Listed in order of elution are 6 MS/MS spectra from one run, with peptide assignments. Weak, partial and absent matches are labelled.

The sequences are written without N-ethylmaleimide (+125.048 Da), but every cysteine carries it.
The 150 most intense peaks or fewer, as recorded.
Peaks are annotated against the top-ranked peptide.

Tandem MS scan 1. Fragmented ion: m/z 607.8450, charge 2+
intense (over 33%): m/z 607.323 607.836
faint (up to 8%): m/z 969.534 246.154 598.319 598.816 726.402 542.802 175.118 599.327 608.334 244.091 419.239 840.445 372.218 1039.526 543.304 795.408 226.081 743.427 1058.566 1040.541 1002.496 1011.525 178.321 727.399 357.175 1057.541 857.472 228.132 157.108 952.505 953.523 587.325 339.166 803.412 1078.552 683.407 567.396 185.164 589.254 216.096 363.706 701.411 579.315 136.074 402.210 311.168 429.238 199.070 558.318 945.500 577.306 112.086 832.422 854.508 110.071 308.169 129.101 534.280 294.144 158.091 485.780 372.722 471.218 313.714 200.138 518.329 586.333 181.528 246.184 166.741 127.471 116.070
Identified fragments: 969.53 -> b9, 246.15 -> y2, 175.12 -> y1, 419.24 -> b8-NH3^2+, 1058.57 -> y10, 157.11 -> y1-H2O, 952.51 -> b9-NH3, 567.40 -> b5, 945.50 -> y9, 112.09 -> R-NH3 immonium, 832.42 -> y8, 854.51 -> b8, 158.09 -> y1-NH3
Ranking:
  RIIAITGEDAR, probable, 95%
Modified residues: none
Precursor mass error: -2.0 ppm
Neutral mass: 1213.675 Da

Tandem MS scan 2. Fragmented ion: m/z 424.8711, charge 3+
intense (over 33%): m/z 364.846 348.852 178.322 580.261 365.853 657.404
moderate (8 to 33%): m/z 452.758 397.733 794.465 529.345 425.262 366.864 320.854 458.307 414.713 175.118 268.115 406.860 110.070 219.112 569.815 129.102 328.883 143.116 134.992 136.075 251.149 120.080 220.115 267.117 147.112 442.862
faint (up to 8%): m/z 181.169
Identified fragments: none made
Ranking: no reliable match
Neutral mass: 1271.591 Da

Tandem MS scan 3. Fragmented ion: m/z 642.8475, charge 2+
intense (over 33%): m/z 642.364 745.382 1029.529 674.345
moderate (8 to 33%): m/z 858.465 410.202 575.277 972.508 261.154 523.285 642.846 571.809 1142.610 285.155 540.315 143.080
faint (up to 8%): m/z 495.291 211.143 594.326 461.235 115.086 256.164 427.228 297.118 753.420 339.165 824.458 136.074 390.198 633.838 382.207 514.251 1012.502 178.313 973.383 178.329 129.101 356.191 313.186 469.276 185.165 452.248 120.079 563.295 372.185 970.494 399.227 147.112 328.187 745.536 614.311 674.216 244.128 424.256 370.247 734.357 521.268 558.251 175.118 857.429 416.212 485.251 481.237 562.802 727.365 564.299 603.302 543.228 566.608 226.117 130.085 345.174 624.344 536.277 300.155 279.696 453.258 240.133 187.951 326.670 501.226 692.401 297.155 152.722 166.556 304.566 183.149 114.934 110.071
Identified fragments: none made
Ranking: no confident match
Neutral mass: 1283.680 Da

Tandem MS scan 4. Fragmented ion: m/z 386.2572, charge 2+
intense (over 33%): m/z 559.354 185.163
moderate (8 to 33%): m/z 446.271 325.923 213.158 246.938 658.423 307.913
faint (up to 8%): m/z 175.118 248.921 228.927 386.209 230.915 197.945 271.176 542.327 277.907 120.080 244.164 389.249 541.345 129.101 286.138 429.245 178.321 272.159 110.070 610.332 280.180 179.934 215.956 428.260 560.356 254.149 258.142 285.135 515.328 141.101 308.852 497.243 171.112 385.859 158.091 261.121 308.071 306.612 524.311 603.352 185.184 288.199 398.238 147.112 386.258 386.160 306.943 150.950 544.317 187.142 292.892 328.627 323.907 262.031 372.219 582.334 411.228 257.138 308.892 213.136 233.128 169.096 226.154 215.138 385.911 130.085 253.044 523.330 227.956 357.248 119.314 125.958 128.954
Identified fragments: 559.35 -> y5, 185.16 -> a2, 446.27 -> y4, 213.16 -> b2, 658.42 -> y6, 175.12 -> y1, 271.18 -> y2-NH3, 542.33 -> y5-NH3, 389.25 -> y3, 541.35 -> y5-H2O, 429.25 -> y4-NH3, 272.16 -> internal-IGT, 280.18 -> y5^2+, 428.26 -> y4-H2O, 560.36 -> y5 13C, 254.15 -> internal-IGT-H2O, 171.11 -> internal-IG, 158.09 -> y1-NH3, 288.20 -> y2, 386.26 -> prec^2+, 187.14 -> internal-TL-CO, 372.22 -> y3-NH3, 215.14 -> internal-TL
Ranking:
  LVIGTLR, probable, 90%
Modified residues: none
Precursor mass error: -2.0 ppm
Neutral mass: 770.500 Da

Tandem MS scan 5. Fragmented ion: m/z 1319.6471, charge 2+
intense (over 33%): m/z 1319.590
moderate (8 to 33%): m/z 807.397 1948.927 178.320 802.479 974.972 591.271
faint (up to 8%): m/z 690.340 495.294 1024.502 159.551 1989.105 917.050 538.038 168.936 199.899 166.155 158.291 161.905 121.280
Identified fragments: 1948.93 -> y19, 802.48 -> y8, 974.97 -> y19^2+, 591.27 -> b6, 690.34 -> b7, 495.29 -> y5, 1024.50 -> y20^2+
Ranking:
  EVYGAAVPQDSTSEDSSLPPLPPGPK, uncertain, 60%
  other, uncertain, 40%
Neutral mass: 2637.280 Da

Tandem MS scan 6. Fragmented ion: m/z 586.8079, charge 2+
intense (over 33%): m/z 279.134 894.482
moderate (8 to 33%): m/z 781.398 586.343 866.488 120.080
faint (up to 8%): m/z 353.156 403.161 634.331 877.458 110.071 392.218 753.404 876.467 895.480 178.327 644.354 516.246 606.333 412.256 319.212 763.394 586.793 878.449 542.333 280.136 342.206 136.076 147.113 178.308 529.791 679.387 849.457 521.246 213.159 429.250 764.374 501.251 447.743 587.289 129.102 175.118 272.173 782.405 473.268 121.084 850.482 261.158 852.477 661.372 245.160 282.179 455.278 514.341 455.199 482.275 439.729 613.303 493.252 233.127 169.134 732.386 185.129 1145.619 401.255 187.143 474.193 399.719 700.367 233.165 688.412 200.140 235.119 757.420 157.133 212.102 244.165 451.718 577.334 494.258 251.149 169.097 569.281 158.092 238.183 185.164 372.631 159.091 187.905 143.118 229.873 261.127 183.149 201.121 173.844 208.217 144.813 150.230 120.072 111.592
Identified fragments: none made
Ranking: none found
Neutral mass: 1171.601 Da

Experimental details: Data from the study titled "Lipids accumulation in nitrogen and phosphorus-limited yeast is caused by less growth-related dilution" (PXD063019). The study covers Yarrowia lipolytica and Rhodotorula toruloides. Sample details: strain: IFO0880; material: cells; method: label-free data-dependent acquisition, Orbitrap Fusion Lumos. The proteins underwent trypsin digestion. MS/MS fragmentation: HCD.